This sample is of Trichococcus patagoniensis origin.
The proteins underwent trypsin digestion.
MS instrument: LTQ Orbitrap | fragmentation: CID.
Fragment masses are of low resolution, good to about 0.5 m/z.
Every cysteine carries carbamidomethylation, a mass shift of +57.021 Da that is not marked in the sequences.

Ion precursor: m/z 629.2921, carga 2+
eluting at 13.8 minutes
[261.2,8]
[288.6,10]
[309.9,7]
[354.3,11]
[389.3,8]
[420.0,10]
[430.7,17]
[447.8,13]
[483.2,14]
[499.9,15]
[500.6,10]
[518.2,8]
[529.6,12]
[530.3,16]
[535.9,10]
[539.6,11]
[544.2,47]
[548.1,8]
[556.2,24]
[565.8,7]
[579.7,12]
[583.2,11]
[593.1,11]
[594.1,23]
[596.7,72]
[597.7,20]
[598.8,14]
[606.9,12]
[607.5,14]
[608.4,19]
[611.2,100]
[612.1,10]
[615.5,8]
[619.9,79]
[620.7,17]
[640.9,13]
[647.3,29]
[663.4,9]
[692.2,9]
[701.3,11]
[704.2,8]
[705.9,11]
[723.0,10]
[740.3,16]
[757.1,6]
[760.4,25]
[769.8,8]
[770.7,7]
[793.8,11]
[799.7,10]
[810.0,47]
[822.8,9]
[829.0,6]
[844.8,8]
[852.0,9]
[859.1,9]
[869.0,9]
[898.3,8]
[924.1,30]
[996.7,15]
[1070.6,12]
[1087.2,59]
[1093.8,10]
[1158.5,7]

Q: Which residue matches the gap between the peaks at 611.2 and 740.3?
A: That is a gap of 129.1, so it matches glutamate (E) (residue mass 129.0).

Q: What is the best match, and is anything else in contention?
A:
  VAYNYEEQNK	0.99

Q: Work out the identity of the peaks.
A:
y2 +NK: 261.2
y3 +Q: 389.3
y4 +E: 518.2
y5 +E: 647.3
y6 +Y: 810.0
y7 +N: 924.1
y8 +Y: 1087.2
y8^2: 544.2
y9 +A: 1158.5
y9^2: 579.7
b5: 611.2
b6 +E: 740.3
b5-H2O: 593.1
b5-NH3: 594.1
a4: 420.0
precursor-H2O^2: 619.9
b5 13C: 612.1

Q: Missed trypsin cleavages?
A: Count: 0.

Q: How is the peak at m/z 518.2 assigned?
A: m/z 518.2 is assigned as y4, that is, the last 4 residues (EQNK), charge 1+.

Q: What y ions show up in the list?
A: y2, y3, y4, y5, y6, y7, y8 and y9.

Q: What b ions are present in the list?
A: b5 and b6.